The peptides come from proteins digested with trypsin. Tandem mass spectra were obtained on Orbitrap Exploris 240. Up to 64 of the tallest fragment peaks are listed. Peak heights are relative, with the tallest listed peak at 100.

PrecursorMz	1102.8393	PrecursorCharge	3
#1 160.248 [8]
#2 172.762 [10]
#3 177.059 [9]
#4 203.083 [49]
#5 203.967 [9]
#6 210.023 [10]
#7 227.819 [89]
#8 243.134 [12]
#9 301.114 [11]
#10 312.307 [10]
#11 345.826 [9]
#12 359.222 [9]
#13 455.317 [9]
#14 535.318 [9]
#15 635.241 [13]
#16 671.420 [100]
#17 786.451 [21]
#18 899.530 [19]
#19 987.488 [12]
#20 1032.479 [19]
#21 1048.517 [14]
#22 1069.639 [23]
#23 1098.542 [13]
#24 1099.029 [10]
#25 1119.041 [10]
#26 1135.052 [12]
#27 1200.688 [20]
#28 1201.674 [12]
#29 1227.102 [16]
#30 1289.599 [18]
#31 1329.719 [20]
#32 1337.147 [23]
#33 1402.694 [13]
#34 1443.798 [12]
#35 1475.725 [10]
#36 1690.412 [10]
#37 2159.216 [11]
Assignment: NGEGNFGYNAATGEYGDM[Oxidation]LEMGILDPAKVTR, 60%
Ion assignments: 301.114 (b3) | 535.318 (y10 2+) | 671.420 (y6) | 786.451 (y7) | 899.530 (y8) | 1069.639 (y10) | 1200.688 (y11) | 1329.719 (y12)